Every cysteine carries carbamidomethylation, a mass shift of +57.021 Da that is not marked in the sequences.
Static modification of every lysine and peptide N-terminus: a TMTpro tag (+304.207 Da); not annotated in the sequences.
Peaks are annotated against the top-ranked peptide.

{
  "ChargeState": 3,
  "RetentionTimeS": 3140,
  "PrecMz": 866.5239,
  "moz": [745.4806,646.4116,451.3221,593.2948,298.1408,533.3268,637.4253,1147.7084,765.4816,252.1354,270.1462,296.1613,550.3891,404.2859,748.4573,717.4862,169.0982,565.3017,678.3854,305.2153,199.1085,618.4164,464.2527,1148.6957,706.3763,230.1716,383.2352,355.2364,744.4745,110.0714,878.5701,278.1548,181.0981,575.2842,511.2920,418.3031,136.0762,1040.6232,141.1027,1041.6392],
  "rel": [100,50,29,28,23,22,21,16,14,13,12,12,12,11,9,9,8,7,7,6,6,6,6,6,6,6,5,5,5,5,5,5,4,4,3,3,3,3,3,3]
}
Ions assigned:
| m/z | ion |
|---|---|
| 745.48 | b_4 |
| 646.41 | b_3 |
| 451.32 | y_1 |
| 593.29 | PPTPAE internal |
| 298.14 | PAE internal |
| 533.33 | b_2 |
| 637.43 | y_3 |
| 1147.71 | y_8 |
| 765.48 | y_4 |
| 252.14 | TPA-H2O internal |
| 270.15 | TPA internal |
| 296.16 | PPT internal |
| 550.39 | y_2 |
| 404.29 | b_1 |
| 748.46 | y_4-NH3 |
| 717.49 | a_4 |
| 169.10 | PA internal |
| 305.22 | intact tag |
| 199.11 | PT internal |
| 618.42 | a_3 |
| 464.25 | PPTPA internal |
| 878.57 | y_5 |
| 181.10 | PT-H2O internal |
| 511.29 | PTAIQ internal |
| 1040.62 | b_7 |
| 141.10 | PA-CO internal |
Best hit: VELVPPTPAEIPTAIQSVK
Chance of being right: 99%
Molecular formula: C107[13C]14H203N23[15N]4O34; Calculated mass: 2596.5337 Da; Bonds covered: 11 of 18; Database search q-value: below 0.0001; Protein's organism: Mus musculus; Neutral mass: 2596.550 Da; Residues whose order the peaks leave open: P5-T7, P8-I11, P12-A14

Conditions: Source organism: Mus musculus. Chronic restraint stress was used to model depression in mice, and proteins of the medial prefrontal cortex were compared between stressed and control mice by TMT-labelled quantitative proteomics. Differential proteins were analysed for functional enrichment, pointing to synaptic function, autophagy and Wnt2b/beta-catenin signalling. Conditions of this sample: material: medial prefrontal cortex. Digested with trypsin. Which instrument? Orbitrap Fusion Lumos.